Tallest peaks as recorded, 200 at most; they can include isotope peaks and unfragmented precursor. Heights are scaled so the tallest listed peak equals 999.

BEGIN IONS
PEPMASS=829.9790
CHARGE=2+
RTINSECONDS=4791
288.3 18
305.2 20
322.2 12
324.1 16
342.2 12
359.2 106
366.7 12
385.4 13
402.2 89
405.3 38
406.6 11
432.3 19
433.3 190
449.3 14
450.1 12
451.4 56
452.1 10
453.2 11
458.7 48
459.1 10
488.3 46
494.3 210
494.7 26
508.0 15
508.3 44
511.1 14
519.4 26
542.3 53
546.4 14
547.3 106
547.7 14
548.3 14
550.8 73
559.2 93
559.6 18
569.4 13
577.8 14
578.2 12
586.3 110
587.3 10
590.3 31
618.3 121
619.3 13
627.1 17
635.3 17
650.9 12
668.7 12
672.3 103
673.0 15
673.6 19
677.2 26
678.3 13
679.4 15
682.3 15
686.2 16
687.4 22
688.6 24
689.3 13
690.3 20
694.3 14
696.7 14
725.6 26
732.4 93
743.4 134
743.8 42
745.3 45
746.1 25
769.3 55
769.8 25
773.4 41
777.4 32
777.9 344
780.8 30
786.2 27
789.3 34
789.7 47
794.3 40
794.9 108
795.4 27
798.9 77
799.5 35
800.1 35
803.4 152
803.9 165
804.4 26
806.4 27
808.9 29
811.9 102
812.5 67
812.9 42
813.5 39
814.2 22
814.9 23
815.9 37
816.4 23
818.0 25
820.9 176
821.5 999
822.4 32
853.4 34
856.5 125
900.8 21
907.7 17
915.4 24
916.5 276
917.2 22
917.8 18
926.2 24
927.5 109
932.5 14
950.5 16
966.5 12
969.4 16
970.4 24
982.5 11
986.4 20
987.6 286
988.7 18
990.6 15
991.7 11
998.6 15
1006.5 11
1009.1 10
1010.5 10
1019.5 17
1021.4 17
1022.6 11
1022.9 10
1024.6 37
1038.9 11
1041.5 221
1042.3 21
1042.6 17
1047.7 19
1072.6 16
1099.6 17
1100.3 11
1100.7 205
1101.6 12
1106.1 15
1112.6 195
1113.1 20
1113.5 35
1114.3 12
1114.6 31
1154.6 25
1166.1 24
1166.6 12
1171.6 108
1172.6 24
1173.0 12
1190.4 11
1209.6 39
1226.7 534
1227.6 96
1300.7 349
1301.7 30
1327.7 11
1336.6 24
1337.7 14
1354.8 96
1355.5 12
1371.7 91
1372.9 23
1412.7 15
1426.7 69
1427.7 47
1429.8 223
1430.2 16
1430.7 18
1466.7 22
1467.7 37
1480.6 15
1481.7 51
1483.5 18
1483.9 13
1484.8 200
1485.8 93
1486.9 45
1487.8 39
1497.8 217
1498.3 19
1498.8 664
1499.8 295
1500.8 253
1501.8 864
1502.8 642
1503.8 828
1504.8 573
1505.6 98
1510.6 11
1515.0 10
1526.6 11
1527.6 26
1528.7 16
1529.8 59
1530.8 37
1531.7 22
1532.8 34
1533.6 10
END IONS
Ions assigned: y3 +ALR 359.2; y4 +E 488.3; y5 +A 559.2; y6 +L 672.3; y7 +A 743.4; y8 +L 856.5; y9 +A 927.5; y10 +N 1041.5; y11 +A 1112.6; y12 +N 1226.7; b1 +(+304.21)-Q 433.3; b2 +N 547.3; b3 +A 618.3; b4 +N 732.4; b5 +A 803.4; b6 +L 916.5; b7 +A 987.6; b8 +L 1100.7; b9 +A 1171.6; b10 +E 1300.7; b11 +A 1371.7; b12 +L 1484.8; y5-NH3 542.3; y10-NH3 1024.6; y12-NH3 1209.6; b7-NH3 970.4; b9-NH3 1154.6; b11-NH3 1354.8; b12-NH3 1467.7; a1 405.3; a3 590.3; p-H2O²⁺ 820.9; b3 isotope 619.3; b7 isotope 988.7; b8 isotope 1101.6; b9 isotope 1172.6; y12 isotope 1227.6; b10 isotope 1301.7; b11 isotope 1372.9; b12 isotope 1485.8
Candidate peptides:
  (+304.21)-QNANALALAEALR (confidence 0.99)
PTMs: a TMTpro tag on the N-terminus; Molecular formula: C65[13C]7H124N20[15N]2O22; Theoretical neutral mass: 1657.9436 Da; Precursor mass error: -0.1 ppm; Explained intensity: 32%; Precursor neutral mass: 1657.943 Da; Order taken from the database: none

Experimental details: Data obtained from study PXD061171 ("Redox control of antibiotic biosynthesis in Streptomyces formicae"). Sample from Streptomyces formicae. Experimental condition: material: whole-cell biomass; medium: SFM agar; time: 5 days growth. Digestion protease: trypsin. MS2 spectra: CID, acquired on Orbitrap Eclipse. Expect fragment mass errors of up to 0.5 m/z.